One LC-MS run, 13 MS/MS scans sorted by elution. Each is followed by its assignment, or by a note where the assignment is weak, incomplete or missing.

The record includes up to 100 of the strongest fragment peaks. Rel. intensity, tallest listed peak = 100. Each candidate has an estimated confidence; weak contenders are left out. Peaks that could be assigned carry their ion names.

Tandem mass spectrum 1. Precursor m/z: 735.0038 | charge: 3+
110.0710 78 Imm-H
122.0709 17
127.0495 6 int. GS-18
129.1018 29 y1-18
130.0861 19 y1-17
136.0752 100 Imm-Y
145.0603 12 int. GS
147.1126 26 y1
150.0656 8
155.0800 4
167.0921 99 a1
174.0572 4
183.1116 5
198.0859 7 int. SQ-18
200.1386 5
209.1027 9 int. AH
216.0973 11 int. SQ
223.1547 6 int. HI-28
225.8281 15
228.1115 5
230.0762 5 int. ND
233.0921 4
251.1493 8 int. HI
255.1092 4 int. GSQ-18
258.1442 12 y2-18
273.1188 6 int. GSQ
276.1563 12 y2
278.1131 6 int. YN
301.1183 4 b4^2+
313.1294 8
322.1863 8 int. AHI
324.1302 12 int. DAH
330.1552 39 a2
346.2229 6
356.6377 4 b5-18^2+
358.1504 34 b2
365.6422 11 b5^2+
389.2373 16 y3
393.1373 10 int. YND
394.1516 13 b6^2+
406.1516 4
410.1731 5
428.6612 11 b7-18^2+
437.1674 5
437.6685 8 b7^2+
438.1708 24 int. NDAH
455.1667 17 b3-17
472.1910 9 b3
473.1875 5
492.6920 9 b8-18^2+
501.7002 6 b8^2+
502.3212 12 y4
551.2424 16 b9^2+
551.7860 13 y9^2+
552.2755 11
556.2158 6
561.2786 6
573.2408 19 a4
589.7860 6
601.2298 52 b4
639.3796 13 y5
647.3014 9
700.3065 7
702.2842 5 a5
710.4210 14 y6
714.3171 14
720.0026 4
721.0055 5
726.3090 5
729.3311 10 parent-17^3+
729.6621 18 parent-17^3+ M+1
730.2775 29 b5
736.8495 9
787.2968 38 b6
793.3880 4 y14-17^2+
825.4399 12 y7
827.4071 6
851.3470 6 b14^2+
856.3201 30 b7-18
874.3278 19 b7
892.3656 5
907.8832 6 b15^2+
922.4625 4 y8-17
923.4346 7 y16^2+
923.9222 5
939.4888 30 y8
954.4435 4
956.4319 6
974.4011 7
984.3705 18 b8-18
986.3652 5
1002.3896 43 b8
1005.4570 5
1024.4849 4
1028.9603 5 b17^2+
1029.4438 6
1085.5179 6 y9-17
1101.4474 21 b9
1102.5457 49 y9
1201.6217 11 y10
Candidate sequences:
#1 H[Carbamidomethyl]YNEEGSQVYNDAHILEK: tentative, 45%
#2 [Carbamidomethyl]-HYNEEGSQVYNDAHILEK: speculative, 30%

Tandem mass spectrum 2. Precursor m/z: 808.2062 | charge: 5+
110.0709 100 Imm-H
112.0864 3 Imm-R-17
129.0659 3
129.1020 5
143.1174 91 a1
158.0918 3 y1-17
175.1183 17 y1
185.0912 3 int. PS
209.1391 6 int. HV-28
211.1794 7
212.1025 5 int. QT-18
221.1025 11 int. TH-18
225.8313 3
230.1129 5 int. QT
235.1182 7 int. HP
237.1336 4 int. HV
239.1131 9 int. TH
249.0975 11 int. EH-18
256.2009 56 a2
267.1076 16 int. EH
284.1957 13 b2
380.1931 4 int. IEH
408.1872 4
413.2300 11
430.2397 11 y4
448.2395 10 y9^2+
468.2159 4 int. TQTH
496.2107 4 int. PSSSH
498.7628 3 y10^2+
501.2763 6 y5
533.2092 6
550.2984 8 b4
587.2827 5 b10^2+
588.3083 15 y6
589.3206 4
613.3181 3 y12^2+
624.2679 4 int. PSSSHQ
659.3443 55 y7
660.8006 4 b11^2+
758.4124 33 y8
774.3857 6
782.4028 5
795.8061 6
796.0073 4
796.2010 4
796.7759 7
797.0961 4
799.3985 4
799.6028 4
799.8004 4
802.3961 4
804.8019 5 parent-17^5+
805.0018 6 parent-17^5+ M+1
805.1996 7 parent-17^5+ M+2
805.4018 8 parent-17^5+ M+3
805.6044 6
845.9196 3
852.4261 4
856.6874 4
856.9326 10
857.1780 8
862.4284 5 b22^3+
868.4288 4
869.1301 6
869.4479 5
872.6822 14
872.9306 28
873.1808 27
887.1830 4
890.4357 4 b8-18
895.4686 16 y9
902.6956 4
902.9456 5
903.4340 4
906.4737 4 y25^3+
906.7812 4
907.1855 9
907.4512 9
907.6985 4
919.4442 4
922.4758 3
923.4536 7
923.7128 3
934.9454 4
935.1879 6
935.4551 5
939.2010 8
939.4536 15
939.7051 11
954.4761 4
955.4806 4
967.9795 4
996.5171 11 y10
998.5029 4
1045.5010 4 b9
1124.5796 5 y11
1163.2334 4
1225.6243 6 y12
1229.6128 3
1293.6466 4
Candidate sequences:
#1 [Carbamidomethyl]-LIEHPSSSHQM[Oxidation]LSEIRPQAIEQVQTQTHVASAPASR: speculative, 35%

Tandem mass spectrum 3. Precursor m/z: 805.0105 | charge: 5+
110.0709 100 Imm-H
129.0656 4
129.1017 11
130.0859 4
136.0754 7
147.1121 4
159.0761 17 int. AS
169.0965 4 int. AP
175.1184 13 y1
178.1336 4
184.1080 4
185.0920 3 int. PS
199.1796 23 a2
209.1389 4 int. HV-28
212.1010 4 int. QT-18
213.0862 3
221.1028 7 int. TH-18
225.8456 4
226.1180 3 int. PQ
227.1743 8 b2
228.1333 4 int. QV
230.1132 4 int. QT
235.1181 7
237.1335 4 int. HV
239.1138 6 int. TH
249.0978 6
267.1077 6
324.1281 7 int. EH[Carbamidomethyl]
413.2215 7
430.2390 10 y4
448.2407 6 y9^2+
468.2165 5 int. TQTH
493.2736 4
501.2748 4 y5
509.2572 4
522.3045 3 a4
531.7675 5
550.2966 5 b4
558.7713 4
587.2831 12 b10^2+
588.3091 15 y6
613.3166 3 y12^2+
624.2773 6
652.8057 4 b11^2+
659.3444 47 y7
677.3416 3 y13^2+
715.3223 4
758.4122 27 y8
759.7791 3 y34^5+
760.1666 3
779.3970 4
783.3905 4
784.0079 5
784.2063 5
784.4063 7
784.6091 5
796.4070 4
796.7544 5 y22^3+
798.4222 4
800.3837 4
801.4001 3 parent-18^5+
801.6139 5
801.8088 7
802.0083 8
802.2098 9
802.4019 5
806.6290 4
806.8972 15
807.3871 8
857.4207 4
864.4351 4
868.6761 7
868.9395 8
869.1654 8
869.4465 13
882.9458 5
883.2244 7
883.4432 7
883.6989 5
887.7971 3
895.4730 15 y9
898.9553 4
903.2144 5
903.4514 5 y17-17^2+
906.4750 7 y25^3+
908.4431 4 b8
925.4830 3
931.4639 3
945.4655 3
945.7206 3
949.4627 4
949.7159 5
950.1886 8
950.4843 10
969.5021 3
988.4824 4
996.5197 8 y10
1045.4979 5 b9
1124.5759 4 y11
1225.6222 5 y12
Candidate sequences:
#1 LIEH[Carbamidomethyl]PSSSHQMLSEIRPQAIEQVQTQTHVASAPASR: tentative, 40%
#2 [Carbamidomethyl]-LIEHPSSSHQMLSEIRPQAIEQVQTQTHVASAPASR: speculative, 15%
#3 LIE[Carbamidomethyl]HPSSSHQMLSEIRPQAIEQVQTQTHVASAPASR: speculative, 10%

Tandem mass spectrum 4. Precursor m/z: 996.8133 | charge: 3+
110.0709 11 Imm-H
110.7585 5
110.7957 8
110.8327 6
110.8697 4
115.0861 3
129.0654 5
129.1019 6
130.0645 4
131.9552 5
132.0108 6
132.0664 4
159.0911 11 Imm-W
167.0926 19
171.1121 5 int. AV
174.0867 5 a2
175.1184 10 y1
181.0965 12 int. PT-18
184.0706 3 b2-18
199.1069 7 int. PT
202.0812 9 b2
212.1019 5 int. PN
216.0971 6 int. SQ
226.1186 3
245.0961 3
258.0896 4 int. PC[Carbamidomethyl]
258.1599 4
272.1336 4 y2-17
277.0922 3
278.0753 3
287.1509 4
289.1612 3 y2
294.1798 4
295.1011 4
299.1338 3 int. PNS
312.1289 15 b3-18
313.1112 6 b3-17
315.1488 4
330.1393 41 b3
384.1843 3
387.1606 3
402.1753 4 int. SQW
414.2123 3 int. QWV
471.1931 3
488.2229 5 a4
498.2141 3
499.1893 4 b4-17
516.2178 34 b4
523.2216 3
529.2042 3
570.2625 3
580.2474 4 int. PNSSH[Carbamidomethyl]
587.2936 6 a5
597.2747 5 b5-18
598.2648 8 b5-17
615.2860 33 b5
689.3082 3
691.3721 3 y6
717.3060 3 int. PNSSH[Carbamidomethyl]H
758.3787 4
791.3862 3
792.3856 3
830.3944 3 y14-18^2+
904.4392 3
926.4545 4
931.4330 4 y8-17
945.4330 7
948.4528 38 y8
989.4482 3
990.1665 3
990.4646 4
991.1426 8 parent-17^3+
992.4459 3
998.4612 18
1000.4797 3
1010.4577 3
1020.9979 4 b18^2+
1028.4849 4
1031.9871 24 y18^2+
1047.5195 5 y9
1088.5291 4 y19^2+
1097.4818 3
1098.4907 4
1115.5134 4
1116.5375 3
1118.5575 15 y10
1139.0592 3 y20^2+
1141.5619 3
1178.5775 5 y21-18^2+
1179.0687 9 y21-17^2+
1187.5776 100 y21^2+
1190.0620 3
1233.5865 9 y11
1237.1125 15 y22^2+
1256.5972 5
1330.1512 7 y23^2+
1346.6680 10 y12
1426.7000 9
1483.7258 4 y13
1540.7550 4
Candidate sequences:
#1 NSQWVPTLPNSSH[Carbamidomethyl]HLDAVPC[Carbamidomethyl]STTINR: tentative, 55%
#2 NSQWVPTLPNSSHH[Carbamidomethyl]LDAVPC[Carbamidomethyl]STTINR: speculative, 15%

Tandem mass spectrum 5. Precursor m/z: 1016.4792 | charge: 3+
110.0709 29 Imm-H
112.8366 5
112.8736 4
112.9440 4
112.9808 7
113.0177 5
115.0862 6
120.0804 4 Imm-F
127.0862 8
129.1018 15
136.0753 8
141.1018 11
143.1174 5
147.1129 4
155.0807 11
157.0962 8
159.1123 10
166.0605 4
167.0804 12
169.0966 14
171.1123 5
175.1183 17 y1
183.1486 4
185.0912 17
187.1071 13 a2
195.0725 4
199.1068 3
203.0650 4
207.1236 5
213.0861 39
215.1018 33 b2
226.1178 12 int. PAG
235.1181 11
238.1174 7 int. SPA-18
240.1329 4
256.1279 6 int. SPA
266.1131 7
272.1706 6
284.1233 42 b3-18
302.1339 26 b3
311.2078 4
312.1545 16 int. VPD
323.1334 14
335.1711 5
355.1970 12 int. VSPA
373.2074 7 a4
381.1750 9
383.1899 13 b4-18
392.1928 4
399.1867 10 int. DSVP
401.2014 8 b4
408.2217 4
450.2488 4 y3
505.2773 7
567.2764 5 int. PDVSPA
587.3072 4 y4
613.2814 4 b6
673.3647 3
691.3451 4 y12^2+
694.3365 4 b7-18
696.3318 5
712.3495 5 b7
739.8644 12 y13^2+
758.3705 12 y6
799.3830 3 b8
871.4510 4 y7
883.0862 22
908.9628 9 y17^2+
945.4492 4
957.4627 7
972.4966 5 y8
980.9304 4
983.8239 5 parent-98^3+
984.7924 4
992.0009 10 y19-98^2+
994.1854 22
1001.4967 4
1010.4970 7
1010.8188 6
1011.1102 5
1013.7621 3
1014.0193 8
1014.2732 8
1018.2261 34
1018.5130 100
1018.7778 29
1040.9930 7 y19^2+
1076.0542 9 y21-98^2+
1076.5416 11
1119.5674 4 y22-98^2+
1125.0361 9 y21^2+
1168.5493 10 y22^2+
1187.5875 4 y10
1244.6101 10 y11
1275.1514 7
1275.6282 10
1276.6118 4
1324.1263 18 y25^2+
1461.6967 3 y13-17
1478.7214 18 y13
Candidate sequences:
#1 VDSVPDVSPAPS[Phospho]PAGIPHGSQTIGNHFQR: good, 95%
Elemental formula: C129H200N39O45P
Bonds covered: 18 of 28
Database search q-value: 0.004
Source protein: AT-rich interactive domain-containing protein 2 (ARID2, Q68CP9)
Taxon: Homo sapiens

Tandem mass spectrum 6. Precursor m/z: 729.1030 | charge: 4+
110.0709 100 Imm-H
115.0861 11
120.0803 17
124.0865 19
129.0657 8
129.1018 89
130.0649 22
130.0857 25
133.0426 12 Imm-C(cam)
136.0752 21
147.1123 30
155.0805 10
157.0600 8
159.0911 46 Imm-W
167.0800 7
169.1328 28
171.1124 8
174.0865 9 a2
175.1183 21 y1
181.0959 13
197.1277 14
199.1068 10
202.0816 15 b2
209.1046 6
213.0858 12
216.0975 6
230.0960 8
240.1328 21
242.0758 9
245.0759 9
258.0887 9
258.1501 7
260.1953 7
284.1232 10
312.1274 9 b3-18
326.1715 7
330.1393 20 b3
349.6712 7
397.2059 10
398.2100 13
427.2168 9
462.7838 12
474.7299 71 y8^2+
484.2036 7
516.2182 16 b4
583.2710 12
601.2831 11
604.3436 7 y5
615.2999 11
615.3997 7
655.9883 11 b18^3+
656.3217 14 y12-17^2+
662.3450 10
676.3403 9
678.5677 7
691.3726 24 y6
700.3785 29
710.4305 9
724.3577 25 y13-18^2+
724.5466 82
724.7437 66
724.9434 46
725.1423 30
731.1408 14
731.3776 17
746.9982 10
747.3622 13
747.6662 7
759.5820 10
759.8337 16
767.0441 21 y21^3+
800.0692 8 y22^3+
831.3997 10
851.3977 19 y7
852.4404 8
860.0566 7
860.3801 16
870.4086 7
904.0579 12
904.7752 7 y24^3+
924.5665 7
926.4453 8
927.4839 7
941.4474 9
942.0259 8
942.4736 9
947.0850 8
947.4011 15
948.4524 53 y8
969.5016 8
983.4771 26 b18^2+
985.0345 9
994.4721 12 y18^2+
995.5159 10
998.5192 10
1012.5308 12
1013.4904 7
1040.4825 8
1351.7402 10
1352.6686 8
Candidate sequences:
#1 NSQWVPTLPNSSHHLD[Dehydrated]AVPC[Carbamidomethyl]STTINR: speculative, 15%
#2 NSQWVPTLPNSS[Dehydrated]HHLDAVPC[Carbamidomethyl]STTINR: speculative, 10%
#3 NSQWVPTLPNS[Dehydrated]SHHLDAVPC[Carbamidomethyl]STTINR: speculative, 10%

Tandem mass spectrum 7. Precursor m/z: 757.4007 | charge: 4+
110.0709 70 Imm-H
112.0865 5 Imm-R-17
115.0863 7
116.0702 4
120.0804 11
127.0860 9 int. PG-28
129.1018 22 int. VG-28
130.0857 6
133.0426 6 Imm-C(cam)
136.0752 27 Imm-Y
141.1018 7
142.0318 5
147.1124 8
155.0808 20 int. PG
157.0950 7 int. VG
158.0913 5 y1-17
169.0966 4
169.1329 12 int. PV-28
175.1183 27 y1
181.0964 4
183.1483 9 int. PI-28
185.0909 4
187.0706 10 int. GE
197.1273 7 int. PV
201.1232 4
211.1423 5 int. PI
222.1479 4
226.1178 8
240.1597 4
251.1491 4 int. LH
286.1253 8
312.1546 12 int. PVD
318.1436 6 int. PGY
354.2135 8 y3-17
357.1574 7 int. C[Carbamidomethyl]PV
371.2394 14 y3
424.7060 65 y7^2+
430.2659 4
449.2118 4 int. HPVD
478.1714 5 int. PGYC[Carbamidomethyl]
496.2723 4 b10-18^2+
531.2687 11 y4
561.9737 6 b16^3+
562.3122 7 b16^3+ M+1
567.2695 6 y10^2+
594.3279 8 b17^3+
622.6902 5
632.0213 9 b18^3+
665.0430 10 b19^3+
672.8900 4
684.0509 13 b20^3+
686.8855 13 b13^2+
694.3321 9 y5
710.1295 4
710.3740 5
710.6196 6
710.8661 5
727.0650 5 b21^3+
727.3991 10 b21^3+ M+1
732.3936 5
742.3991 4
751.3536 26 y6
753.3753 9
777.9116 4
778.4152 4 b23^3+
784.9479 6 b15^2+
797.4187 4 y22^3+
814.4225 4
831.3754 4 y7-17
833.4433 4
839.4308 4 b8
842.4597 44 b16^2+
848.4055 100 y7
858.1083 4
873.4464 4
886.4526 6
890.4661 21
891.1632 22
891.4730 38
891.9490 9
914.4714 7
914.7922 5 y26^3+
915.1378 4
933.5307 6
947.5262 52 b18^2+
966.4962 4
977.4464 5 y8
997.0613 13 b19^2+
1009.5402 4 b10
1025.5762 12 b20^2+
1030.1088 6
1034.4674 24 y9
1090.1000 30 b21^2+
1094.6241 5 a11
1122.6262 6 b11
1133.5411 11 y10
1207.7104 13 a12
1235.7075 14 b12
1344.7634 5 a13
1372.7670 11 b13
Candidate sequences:
#1 RKPD[Dehydrated]GTTTLGLLHPVDPIVGEPGYC[Carbamidomethyl]PVR: speculative, 25%
#2 RKPDGTTT[Dehydrated]LGLLHPVDPIVGEPGYC[Carbamidomethyl]PVR: speculative, 20%
#3 RKPDGTT[Dehydrated]TLGLLHPVDPIVGEPGYC[Carbamidomethyl]PVR: speculative, 20%
#4 RKPDGT[Dehydrated]TTLGLLHPVDPIVGEPGYC[Carbamidomethyl]PVR: speculative, 20%
Source protein: Bromodomain-containing protein 7 (BRD7, Q9NPI1)
Taxon: Homo sapiens

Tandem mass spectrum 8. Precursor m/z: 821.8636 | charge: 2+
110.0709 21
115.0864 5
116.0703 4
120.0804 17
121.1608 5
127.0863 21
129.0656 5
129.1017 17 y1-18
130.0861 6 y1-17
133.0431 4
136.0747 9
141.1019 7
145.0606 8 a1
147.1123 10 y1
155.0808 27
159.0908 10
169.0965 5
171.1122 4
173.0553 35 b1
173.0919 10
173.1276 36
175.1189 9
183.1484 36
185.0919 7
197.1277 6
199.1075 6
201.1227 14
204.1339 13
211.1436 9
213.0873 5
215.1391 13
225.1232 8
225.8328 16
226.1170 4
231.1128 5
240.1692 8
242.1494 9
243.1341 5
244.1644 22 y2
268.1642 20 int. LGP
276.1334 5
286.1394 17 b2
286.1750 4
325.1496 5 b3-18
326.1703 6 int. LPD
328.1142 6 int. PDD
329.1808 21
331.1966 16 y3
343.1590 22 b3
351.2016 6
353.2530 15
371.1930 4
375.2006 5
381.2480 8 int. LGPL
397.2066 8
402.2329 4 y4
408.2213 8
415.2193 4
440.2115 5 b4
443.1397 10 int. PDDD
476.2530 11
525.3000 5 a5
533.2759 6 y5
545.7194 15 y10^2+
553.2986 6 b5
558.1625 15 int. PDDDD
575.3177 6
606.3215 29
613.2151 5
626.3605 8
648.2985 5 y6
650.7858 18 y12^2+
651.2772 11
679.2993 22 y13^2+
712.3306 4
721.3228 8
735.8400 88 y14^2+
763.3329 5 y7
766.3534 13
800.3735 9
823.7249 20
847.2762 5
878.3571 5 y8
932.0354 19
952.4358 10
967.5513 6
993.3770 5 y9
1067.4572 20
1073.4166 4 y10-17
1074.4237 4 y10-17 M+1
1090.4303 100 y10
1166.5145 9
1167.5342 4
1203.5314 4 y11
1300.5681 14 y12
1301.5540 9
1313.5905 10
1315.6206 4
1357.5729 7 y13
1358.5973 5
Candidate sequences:
#1 [Carbamyl]-ELGPLPDDDDMASPK: good, 90%
Elemental formula: C68H107N17O28S
Bonds covered: 14 of 14
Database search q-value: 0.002
Source protein: Protein polybromo-1 (PBRM1, Q86U86)
Taxon: Homo sapiens

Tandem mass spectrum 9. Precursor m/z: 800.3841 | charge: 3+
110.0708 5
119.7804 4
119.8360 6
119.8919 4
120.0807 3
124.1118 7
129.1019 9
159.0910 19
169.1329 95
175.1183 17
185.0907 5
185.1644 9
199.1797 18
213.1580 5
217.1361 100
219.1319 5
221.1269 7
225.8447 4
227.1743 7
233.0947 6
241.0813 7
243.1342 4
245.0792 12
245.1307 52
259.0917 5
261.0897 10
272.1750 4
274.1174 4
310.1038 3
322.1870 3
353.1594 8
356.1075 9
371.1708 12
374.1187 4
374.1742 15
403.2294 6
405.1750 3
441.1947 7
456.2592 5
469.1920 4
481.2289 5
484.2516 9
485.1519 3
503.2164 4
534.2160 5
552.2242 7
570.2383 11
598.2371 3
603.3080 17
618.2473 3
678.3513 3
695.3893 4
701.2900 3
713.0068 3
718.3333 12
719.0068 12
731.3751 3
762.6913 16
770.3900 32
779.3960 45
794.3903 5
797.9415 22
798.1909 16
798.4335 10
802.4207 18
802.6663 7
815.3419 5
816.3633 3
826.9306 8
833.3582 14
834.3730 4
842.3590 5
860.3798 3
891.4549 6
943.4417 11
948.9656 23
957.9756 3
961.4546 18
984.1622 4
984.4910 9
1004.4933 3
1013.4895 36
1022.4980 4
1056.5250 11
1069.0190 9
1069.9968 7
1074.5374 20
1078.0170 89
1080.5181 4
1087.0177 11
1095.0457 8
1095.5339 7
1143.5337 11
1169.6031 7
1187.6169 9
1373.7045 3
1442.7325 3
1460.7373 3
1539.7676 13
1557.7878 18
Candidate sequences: no reliable match

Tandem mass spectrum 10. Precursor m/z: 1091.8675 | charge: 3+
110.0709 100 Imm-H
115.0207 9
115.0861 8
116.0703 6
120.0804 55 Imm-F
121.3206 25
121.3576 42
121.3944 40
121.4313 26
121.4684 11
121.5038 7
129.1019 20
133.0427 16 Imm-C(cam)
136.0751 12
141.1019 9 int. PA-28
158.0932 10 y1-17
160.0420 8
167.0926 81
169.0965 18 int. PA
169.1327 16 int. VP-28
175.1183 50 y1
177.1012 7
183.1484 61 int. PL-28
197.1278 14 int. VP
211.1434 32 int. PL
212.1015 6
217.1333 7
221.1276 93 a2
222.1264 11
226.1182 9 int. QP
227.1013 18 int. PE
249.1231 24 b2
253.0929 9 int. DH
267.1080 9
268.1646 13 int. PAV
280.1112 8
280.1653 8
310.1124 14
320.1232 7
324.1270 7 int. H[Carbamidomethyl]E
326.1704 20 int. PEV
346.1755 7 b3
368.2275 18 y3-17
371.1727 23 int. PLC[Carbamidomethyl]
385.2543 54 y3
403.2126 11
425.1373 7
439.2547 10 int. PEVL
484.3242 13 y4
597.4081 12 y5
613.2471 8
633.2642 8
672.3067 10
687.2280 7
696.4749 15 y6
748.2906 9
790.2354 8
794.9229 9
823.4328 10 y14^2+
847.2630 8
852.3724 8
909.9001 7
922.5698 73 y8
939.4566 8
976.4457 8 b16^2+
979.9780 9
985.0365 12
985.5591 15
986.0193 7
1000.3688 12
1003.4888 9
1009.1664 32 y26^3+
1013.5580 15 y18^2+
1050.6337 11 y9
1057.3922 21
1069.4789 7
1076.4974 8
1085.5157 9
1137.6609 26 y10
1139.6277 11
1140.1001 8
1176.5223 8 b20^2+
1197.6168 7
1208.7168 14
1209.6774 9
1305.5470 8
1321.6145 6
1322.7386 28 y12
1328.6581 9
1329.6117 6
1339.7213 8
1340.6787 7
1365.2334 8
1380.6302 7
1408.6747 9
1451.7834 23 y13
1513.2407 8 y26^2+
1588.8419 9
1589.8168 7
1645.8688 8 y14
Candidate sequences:
#1 TFPLC[Carbamidomethyl]FDDHDPAVIH[Carbamidomethyl]ENASQPEVLVPIR: tentative, 50%
#2 TFPLC[Carbamidomethyl]FDDH[Carbamidomethyl]DPAVIHENASQPEVLVPIR: speculative, 10%

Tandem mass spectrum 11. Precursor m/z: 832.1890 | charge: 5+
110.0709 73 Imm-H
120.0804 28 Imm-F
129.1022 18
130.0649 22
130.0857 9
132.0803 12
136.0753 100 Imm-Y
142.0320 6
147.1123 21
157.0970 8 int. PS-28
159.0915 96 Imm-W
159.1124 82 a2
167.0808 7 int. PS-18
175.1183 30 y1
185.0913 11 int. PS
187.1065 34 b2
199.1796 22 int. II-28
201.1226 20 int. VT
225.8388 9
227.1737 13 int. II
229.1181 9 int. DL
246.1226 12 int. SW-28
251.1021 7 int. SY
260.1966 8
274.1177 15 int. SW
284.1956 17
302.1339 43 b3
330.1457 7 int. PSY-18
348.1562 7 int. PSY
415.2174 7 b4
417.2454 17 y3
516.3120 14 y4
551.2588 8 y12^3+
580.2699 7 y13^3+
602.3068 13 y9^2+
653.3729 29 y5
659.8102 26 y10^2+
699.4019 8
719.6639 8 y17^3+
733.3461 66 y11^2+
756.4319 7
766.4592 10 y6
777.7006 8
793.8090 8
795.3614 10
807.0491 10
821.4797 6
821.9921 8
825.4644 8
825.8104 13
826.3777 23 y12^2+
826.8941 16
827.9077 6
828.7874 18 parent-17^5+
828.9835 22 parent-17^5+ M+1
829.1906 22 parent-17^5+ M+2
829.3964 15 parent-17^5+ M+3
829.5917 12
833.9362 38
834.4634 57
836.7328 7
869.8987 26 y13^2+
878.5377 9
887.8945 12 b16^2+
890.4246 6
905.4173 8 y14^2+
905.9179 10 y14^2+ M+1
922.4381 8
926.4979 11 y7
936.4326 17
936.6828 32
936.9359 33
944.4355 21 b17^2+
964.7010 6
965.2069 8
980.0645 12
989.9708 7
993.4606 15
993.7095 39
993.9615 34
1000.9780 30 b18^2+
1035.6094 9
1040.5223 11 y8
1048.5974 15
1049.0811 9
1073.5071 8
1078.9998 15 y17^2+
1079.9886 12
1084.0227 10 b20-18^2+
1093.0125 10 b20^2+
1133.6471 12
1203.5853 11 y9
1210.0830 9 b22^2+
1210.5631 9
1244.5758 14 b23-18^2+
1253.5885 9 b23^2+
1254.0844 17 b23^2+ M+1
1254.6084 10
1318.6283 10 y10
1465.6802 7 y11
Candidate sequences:
#1 SVDLGEDNVTEQTNHIIIPSYASWFDYNC[Carbamidomethyl]IHVIER with a sodium ion in place of a proton (+21.982 Da); the site is not settled: good, 90%
Source protein: SWI/SNF complex subunit SMARCC1 (SMARCC1, Q92922)
Taxon: Homo sapiens

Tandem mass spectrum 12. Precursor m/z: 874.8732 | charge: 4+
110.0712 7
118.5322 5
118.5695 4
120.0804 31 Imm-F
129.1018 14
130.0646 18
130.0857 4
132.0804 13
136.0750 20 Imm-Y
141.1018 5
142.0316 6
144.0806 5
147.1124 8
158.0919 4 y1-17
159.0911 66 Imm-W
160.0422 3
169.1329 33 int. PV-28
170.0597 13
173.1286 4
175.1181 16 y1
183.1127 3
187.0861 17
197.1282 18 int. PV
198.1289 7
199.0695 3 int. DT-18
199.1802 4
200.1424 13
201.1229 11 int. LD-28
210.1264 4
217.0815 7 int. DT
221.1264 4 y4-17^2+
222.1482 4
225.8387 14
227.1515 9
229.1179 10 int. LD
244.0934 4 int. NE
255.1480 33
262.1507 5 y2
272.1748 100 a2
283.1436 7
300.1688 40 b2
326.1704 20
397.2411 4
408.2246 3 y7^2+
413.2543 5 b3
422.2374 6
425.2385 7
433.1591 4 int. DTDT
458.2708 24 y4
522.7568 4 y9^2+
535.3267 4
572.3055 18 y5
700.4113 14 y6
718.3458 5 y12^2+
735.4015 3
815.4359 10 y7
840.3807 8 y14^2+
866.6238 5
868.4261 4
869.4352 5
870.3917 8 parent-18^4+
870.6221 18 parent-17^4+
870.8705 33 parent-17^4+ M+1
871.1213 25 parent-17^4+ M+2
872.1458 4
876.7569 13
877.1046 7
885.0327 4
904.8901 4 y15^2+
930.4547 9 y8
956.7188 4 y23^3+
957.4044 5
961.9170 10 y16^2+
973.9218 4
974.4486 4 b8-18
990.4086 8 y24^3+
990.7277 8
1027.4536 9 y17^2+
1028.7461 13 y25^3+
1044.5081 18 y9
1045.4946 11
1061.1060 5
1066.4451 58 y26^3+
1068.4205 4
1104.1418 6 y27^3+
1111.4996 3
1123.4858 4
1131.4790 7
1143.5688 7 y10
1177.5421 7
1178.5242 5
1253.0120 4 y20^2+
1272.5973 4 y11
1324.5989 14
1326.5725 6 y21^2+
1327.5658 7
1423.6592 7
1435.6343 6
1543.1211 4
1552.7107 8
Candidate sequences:
#1 WILDTDTFNEWMNEEDYEVNDDKNPVSR with a sodium ion in place of a proton (+21.982 Da); the site is not settled: good, 90%
Source protein: SWI/SNF complex subunit SMARCC2 (SMARCC2, Q8TAQ2)
Taxon: Homo sapiens

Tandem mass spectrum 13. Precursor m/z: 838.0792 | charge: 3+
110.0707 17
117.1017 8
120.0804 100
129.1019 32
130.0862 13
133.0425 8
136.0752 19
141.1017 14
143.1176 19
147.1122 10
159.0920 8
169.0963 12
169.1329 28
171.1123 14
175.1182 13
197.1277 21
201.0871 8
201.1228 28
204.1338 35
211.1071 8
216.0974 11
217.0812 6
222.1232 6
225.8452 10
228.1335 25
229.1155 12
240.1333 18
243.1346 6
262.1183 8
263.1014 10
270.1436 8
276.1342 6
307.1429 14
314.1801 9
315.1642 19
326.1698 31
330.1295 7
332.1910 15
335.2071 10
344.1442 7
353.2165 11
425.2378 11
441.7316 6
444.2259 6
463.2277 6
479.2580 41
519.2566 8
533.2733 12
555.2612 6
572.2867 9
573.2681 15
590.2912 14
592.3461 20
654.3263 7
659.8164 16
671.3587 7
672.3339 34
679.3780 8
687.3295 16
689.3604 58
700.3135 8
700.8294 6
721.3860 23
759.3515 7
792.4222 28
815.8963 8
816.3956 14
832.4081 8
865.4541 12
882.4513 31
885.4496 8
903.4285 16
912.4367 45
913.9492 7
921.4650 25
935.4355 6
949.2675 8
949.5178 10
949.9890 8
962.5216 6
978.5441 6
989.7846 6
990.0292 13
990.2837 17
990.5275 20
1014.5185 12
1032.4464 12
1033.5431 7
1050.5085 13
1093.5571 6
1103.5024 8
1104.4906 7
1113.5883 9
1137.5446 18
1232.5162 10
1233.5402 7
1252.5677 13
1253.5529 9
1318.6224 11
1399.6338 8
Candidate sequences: none found

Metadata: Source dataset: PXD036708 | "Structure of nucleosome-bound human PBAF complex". This one is from Homo sapiens. PBAF (expressed in Expi293F cells) mixed 1:1 with acetylated nucleosome plus ADP-BeF3, cross-linked with DSS, acetone precipitated, reduced, alkylated, trypsin digested, C18 desalted; EASY-nLC, Q Exactive DDA, pLink2 analysis. Recorded for this sample: strain: Expi293F; material: purified recombinant PBAF complex bound to acetylated nucleosome; treatment: DSS cross-linking with ADP-BeF3. Proteins were subjected to digestion with trypsin. The fragmentation method was HCD, and the measurements were made on Q Exactive.